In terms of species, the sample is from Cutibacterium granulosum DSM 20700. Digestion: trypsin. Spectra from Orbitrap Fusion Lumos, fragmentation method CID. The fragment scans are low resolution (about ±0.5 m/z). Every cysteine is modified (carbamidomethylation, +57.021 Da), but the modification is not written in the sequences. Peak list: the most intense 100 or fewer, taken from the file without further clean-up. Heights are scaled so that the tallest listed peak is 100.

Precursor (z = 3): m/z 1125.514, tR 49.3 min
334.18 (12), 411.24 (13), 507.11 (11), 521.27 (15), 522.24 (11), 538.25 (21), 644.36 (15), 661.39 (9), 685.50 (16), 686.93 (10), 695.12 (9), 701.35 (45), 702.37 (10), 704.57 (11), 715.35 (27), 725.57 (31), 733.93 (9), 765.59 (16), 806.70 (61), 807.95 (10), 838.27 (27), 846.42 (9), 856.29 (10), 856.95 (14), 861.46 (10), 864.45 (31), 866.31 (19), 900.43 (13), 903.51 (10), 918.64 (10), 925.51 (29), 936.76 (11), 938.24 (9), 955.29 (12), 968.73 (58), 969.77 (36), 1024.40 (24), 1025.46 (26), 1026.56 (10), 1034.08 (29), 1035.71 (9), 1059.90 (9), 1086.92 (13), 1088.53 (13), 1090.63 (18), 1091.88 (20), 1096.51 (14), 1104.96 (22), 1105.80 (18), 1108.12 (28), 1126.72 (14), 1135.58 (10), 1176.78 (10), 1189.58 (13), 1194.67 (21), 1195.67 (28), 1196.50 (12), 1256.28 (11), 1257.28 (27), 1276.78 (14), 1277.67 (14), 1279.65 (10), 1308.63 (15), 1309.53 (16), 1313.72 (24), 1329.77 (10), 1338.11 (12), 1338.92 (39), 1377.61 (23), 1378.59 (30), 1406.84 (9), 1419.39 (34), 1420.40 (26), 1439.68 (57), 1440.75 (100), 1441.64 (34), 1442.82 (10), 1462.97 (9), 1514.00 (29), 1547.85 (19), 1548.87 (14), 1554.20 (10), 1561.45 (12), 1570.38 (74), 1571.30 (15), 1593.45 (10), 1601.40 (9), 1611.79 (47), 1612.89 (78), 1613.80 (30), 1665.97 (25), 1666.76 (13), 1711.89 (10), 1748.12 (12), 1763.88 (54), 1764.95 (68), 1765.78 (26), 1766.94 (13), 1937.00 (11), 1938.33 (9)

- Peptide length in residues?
  Peptide length = 30 residues.

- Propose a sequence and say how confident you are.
    VHDSVYYCVANMPGAVPHTSTYSLTNSTM(ox)R (very strong, 99%)

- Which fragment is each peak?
  b3-H2O+ (334.18) | a4+ (411.24) | b5+ (538.25) | b6+ (701.35) | b6+ 13C (702.37) | y6+ (725.57) | y14++ (806.70) | y15++ (856.29) | b7+ (864.45) | y8+ (925.51) | y18++ (968.73) | b8+ (1024.40) | y19++ (1034.08) | y9+ (1088.53) | y10+ (1189.58) | b10+ (1194.67) | y23++ (1256.28) | y11+ (1276.78) | y11+ 13C (1277.67) | b11+ (1308.63) | y12+ (1377.61) | y25++ (1419.39) | b12+ (1439.68) | y14+ (1611.79) | b16+ (1763.88)

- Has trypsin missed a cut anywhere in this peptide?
  No site was missed.

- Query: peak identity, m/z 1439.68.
  m/z 1439.68 is identified as b12+, representing the first 12 residues (VHDSVYYCVANM), charge 1+.